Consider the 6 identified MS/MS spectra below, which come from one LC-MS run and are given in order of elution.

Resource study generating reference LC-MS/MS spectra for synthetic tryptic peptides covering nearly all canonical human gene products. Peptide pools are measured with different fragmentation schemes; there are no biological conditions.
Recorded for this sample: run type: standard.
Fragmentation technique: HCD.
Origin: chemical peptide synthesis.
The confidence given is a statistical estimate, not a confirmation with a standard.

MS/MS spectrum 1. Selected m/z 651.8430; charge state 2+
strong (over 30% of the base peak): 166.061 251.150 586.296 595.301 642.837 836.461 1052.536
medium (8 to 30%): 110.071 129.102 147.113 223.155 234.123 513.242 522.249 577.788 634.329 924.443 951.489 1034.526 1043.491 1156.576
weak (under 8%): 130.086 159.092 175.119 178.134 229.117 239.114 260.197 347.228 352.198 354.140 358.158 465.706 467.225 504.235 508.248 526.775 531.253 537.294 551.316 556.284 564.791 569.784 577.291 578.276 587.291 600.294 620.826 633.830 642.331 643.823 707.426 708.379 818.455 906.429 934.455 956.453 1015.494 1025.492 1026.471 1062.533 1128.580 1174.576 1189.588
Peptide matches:
#1 IHTDERGFSLK | 0.99
PTMs: none
Matched intensity: 77%
Neutral mass: 1301.671 Da
Annotated peaks:
110.071  immonium H
129.102  y1-H2O
130.086  y1-NH3
147.113  y1
223.155  a2
239.114  HT internal
251.150  b2
260.197  y2
347.228  y3
352.198  b3
354.140  HTD internal
467.225  b4
513.242  b9-H2O^2+
522.249  b9^2+
526.775  y9^2+
551.316  y5
569.784  b10-H2O^2+
586.296  y10-H2O^2+
595.301  y10^2+
642.837  prec-H2O^2+
707.426  y6
818.455  y7-H2O
836.461  y7
934.455  y8-NH3
951.489  y8
956.453  b8
1015.494  a9
1026.471  b9-NH3
1034.526  y9-H2O
1043.491  b9
1052.536  y9
1128.580  a10
1156.576  b10
1189.588  y10

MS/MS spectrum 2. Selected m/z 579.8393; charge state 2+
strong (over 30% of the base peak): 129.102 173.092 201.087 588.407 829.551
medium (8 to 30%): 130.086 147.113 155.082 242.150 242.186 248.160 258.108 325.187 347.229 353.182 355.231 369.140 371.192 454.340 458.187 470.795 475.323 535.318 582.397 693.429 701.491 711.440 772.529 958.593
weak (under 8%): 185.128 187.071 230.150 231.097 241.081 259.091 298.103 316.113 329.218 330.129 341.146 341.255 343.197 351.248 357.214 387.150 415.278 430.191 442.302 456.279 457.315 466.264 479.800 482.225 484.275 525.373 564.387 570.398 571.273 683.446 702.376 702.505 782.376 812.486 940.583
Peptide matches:
#1 AEEGAILKVTK | 0.99
PTMs: none
Matched intensity: 81%
Neutral mass: 1157.664 Da
Annotated peaks:
129.102  y1-H2O
130.086  y1-NH3
147.113  y1
173.092  a2
185.128  AI internal
187.071  EG internal
201.087  b2
230.150  y2-H2O
231.097  EE-CO internal
241.081  EE-H2O internal
242.150  GAI internal
242.186  LK internal
248.160  y2
258.108  EGA internal
259.091  EE internal
298.103  EEG-H2O internal
316.113  EEG internal
329.218  y3-H2O
330.129  b3
341.255  LKV internal
347.229  y3
351.248  y6^2+
355.231  GAIL internal
369.140  b4-H2O
371.192  EGAI internal
387.150  b4
415.278  y8^2+
430.191  a5
442.302  LKVT internal
454.340  ILKV internal
457.315  y4-H2O
458.187  b5
470.795  y9-H2O^2+
475.323  y4
479.800  y9^2+
535.318  y10-H2O^2+
570.398  y5-H2O
571.273  b6
588.407  y5
701.491  y6
772.529  y7
829.551  y8
940.583  y9-H2O
958.593  y9

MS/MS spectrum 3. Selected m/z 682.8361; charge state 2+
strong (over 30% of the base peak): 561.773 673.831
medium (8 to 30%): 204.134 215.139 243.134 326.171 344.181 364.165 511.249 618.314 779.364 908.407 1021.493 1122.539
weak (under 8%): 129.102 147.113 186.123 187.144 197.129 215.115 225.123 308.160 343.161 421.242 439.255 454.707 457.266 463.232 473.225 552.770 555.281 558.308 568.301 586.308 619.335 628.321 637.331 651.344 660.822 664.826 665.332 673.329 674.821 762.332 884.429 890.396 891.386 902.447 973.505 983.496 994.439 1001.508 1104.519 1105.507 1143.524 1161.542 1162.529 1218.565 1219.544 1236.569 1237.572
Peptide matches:
#1 EITLEC(cam)RVC(cam)GK | 0.99
PTMs: carbamidomethylation on C6 and carbamidomethylation on C9
Matched intensity: 89%
Neutral mass: 1363.658 Da
Annotated peaks:
129.102  y1-H2O
147.113  y1
186.123  y2-H2O
204.134  y2
215.139  a2
225.123  b2-H2O
243.134  b2
326.171  b3-H2O
344.181  b3
364.165  y3
439.255  b4-H2O
454.707  y7^2+
457.266  b4
463.232  y4
511.249  y8^2+
552.770  y9-H2O^2+
561.773  y9^2+
568.301  b5-H2O
586.308  b5
618.314  y10^2+
619.335  y5
673.831  prec-H2O^2+
762.332  y6-NH3
779.364  y6
884.429  b7-H2O
890.396  y7-H2O
891.386  y7-NH3
902.447  b7
908.407  y7
983.496  b8-H2O
1001.508  b8
1021.493  y8
1104.519  y9-H2O
1105.507  y9-NH3
1122.539  y9
1143.524  b9-H2O
1161.542  b9
1218.565  b10

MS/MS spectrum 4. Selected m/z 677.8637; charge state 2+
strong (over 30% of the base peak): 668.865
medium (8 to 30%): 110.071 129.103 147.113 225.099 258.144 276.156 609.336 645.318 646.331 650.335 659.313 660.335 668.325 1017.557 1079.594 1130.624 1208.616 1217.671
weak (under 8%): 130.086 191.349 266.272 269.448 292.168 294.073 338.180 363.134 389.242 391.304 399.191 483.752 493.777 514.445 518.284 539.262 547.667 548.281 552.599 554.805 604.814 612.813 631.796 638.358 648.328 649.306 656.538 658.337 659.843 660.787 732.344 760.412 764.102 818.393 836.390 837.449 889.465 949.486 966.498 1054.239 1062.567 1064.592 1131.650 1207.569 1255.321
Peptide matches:
#1 HSIKELEEIEK | 0.99
PTMs: none
Matched intensity: 59%
Neutral mass: 1353.713 Da
Annotated peaks:
110.071  immonium H
129.103  y1-H2O
130.086  y1-NH3
147.113  y1
225.099  b2
258.144  y2-H2O
276.156  y2
338.180  b3
389.242  y3
483.752  b8^2+
518.284  y4
604.814  b10^2+
609.336  y10^2+
668.865  prec-H2O^2+
760.412  y6
837.449  b7
889.465  y7
966.498  b8
1017.557  y8
1062.567  b9-NH3
1079.594  b9
1130.624  y9
1208.616  b10
1217.671  y10

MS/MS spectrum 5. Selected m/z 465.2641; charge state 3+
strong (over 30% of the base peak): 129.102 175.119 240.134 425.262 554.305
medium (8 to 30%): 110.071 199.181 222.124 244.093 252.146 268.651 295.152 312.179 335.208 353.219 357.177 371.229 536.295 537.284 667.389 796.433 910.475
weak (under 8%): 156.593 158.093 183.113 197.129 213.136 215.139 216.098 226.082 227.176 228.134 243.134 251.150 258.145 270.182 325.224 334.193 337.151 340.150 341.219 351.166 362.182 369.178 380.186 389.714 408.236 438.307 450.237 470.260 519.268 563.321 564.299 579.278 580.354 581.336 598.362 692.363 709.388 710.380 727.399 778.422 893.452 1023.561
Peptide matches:
#1 EKILNEIELHR | 0.99
PTMs: none
Matched intensity: 76%
Neutral mass: 1392.770 Da
Annotated peaks:
110.071  immonium H
156.593  y2^2+
158.093  y1-NH3
175.119  y1
199.181  IL-CO internal
213.136  y3^2+
215.139  EI-CO internal
216.098  NE-CO internal
226.082  NE-H2O internal
227.176  IL internal
228.134  LN internal
240.134  b2-H2O
243.134  EI internal
244.093  NE internal
251.150  LH internal
258.145  b2
268.651  y4-H2O^2+
295.152  y2-NH3
312.179  y2
341.219  ILN internal
353.219  b3-H2O
357.177  LNE internal
371.229  b3
389.714  y6-H2O^2+
408.236  y3-NH3
425.262  y3
470.260  ILNE internal
536.295  y4-H2O
537.284  y4-NH3
554.305  y4
598.362  b5
667.389  y5
709.388  b6-H2O
727.399  b6
778.422  y6-H2O
796.433  y6
893.452  y7-NH3
910.475  y7
1023.561  y8

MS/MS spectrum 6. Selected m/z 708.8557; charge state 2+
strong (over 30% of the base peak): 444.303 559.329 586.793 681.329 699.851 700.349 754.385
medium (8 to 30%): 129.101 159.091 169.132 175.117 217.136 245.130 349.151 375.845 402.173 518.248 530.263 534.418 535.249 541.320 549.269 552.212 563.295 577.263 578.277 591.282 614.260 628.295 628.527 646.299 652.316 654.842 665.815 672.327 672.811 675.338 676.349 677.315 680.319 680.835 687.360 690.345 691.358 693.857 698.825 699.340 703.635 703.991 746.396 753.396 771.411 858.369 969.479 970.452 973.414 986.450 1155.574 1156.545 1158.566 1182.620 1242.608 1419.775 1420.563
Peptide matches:
#1 LMWSQPDDRLR | 0.99
PTMs: none
Matched intensity: 57%
Neutral mass: 1415.697 Da
Annotated peaks:
159.091  immonium W
175.117  y1
217.136  a2
245.130  b2
402.173  WSQ internal
444.303  y3
518.248  b4
541.320  y4-H2O
559.329  y4
578.277  y9-NH3^2+
586.793  y9^2+
628.295  b5-H2O
646.299  b5
652.316  y10^2+
699.851  prec-H2O^2+
700.349  prec-NH3^2+
753.396  y6-H2O
754.385  y6-NH3
771.411  y6
858.369  b7
969.479  y8-NH3
973.414  b8
1155.574  y9-NH3
1242.608  b10